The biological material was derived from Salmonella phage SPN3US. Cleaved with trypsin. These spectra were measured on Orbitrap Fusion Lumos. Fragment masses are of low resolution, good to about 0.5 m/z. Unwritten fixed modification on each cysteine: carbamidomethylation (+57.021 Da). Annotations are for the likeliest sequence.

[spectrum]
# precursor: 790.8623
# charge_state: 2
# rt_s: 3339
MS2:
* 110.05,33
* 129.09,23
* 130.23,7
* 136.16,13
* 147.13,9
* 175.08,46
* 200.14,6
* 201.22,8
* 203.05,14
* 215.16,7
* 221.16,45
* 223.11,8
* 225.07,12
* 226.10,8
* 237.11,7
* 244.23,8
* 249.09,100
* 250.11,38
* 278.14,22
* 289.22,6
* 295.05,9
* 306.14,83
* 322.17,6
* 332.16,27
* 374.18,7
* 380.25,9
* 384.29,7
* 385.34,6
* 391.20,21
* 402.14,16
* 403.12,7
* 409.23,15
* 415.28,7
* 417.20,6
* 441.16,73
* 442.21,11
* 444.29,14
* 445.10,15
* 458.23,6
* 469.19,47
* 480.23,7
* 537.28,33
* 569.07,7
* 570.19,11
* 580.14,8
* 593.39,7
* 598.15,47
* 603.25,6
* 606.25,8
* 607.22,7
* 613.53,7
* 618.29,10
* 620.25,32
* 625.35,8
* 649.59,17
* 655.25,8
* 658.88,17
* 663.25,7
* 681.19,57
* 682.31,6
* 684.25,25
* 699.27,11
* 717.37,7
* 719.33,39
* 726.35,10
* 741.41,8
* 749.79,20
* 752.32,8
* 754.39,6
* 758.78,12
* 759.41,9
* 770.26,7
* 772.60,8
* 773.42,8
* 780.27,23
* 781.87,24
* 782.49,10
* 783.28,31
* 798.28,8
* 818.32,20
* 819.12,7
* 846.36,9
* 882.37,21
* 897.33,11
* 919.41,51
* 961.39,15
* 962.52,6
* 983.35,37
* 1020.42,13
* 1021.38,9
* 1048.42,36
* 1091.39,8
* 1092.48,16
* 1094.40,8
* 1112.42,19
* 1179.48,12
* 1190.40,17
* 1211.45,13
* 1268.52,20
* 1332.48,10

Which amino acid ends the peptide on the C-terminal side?
Arginine, i.e. R.

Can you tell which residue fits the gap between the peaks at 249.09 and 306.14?
Subtraction gives 57.05, which matches the residue mass of glycine (G) (57.02).

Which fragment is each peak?
110.05 imm(H), 136.16 imm(Y), 175.08 y1, 221.16 a2, 249.09 b2, 278.14 a3, 306.14 b3, 322.17 y2, 391.20 y3-H2O, 409.23 y3, 441.16 a4, 469.19 b4, 480.23 y4, 537.28 y5, 570.19 a5, 580.14 b5-H2O, 598.15 b5, 681.19 b6-H2O, 684.25 y6, 699.27 b6, 770.26 a7, 780.27 b7-H2O, 781.87 prec-H2O^2, 783.28 y7, 798.28 b7, 882.37 y8, 897.33 b8, 983.35 y9, 1094.40 y10-H2O, 1112.42 y10, 1332.48 y12

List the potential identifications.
{"[Gln->pyro-Glu]-QHGYETVVM[Oxidation]GASFR": "99%"}